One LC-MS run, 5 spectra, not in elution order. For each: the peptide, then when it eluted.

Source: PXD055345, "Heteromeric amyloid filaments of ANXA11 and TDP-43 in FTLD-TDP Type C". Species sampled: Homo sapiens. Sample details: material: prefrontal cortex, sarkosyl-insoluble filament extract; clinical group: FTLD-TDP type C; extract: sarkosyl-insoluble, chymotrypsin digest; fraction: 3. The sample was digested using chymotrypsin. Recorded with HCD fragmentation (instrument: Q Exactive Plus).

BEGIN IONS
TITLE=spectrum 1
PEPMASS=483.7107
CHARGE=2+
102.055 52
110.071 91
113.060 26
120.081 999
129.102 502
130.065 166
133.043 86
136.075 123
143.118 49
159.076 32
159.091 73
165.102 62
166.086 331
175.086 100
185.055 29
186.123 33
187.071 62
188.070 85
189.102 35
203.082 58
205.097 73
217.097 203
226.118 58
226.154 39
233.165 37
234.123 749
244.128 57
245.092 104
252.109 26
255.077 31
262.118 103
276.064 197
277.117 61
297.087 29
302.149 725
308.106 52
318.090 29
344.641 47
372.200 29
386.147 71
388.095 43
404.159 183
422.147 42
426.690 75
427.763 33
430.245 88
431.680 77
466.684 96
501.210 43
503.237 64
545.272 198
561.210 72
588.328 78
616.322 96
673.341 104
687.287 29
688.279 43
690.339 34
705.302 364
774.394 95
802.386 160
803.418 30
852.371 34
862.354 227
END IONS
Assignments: Imm-F 120.081; Imm-C(cam) 133.043; Imm-W 159.091; y1 205.097; internal KP 226.154; a2 234.123; internal DK 244.128; b2-NH3 245.092; b2 262.118; internal C[+57.0215]D 276.064; y2 302.149; internal FC[+57.0215] 308.106; y5-NH3^2+ 344.641; internal C[+57.0215]DK 404.159; b3 422.147; y6^2+ 426.690; y3 430.245; internal C[+57.0215]DKP 501.210; y4 545.272; y5-H2O 687.287; y5-NH3 688.279; y5 705.302; y6 852.371
Best match: NFC[+57.0215]DKPW [secure, 99%]
Recorded at 56.8 min

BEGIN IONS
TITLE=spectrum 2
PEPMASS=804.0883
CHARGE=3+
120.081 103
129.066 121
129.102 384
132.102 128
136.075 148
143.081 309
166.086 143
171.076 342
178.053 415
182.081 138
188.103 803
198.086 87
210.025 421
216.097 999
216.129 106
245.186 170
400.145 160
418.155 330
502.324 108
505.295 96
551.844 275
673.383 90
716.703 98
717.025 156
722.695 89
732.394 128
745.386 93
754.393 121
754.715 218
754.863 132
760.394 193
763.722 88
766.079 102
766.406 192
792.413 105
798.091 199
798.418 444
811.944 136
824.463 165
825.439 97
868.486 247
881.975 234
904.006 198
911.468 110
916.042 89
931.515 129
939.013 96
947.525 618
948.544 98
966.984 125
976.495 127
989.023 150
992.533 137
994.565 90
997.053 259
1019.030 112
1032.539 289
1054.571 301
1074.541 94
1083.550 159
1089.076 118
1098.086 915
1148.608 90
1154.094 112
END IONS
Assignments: y1 132.102; a2 188.103; b2-H2O 198.086; b2 216.097; y2 245.186; b4-H2O 400.145; b4 418.155; y4 502.324; y20^3+ 732.394; y21^3+ 766.079; y21^3+ isotope 766.406; parent-H2O^3+ 798.091; parent-NH3^3+ 798.418; y14^2+ 811.944; y7 824.463; y15^2+ 868.486; y16^2+ 904.006; y17-NH3^2+ 939.013; y17^2+ 947.525; y9 994.565; y18^2+ 997.053; b19^2+ 1019.030; y19^2+ 1054.571; b20-H2O^2+ 1074.541; b20^2+ 1083.550; y20-H2O^2+ 1089.076; y20^2+ 1098.086; y21^2+ 1148.608
Best match: NTSDVSAIEKNKEGLHNAKEIL [secure, 99%]
Recorded at 55.3 min

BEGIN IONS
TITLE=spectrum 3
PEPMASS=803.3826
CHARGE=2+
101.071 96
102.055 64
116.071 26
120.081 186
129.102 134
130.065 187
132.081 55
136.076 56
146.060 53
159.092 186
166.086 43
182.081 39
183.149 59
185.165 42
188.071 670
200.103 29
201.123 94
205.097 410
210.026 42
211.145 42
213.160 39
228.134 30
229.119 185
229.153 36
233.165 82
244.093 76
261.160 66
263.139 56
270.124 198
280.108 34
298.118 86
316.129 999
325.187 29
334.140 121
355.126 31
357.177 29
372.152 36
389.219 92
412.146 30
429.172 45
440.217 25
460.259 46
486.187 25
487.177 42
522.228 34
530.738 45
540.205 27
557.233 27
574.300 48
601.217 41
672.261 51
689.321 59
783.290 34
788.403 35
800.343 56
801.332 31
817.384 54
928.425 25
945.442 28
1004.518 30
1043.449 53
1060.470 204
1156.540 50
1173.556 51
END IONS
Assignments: Imm-Q 101.071; Imm-E 102.055; Imm-F 120.081; Imm-W 159.092; internal LV-CO 185.165; internal QA 200.103; internal DL-CO 201.123; y1 205.097; internal LV 213.160; internal DL 229.119; a2 233.165; internal DQ 244.093; b2 261.160; y2-H2O 316.129; y2 334.140; internal QDL 357.177; internal DQQ 372.152; b3 389.219; internal QAND 429.172; b4 460.259; internal DQQD 487.177; b5 574.300; b6 689.321; b7 817.384; b8-NH3 928.425; b8 945.442; b9-NH3 1043.449; b9 1060.470; b10 1173.556
Best match: FLQANDQQDLVEW [secure, 99%]
Recorded at 95.9 min

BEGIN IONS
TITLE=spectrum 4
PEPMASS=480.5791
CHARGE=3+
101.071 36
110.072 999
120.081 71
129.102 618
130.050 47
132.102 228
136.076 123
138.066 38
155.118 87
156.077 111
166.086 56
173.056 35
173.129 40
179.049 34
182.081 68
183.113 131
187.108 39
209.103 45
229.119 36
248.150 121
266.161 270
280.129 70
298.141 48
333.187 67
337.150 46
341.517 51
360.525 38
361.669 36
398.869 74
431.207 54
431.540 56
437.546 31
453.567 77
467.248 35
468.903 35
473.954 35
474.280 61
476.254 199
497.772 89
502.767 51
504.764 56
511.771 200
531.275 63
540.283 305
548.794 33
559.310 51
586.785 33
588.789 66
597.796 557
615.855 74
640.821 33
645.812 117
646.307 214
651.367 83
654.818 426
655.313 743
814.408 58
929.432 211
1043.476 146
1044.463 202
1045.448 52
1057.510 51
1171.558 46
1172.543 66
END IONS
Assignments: Imm-H 110.072; y1 132.102; internal GD 173.056; y2-NH3 229.119; b2-H2O 248.150; b2 266.161; b8-H2O^2+ 467.248; b8^2+ 476.254; b9-H2O^2+ 502.767; b9^2+ 511.771; b10-H2O^2+ 531.275; b10^2+ 540.283; b11-H2O^2+ 588.789; b11^2+ 597.796; b12-H2O^2+ 645.812; b12-NH3^2+ 646.307; b12^2+ 654.818
Best match: HKSLERAEAGDNL [secure, 99%]
Recorded at 19.5 min

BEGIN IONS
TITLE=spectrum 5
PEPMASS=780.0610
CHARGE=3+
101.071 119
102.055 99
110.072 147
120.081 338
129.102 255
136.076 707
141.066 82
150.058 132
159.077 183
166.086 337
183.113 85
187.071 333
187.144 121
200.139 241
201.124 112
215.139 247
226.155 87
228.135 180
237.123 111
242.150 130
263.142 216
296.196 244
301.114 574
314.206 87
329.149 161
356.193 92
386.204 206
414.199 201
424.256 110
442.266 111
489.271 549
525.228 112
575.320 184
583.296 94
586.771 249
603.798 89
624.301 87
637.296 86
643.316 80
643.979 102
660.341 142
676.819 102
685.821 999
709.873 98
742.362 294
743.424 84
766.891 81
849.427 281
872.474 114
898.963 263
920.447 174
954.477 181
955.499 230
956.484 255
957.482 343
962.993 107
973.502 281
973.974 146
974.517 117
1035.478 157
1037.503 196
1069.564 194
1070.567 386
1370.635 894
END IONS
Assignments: Imm-Q 101.071; Imm-E 102.055; Imm-H 110.072; a2 159.077; internal VT-H2O 183.113; b2 187.071; internal TL-CO 187.144; internal NL-CO 200.139; internal VT 201.124; internal TL 215.139; internal NL 228.135; internal LQ 242.150; internal VTL-H2O 296.196; b3 301.114; internal VTL 314.206; internal NLQ 356.193; a4 386.204; b4 414.199; internal LQVT 442.266; b5-NH3 525.228; y9^2+ 586.771; b6-NH3 624.301; y10^2+ 637.296; y11-H2O^2+ 676.819; y11^2+ 685.821; b13^2+ 709.873; y14^2+ 849.427; y15^2+ 898.963; y7 920.447; y16-NH3^2+ 954.477; y16^2+ 962.993; y8 1035.478; y11 1370.635
Best match: GENLQVTLIPTHDTEVTREW [secure, 99%]
Recorded at 91.5 min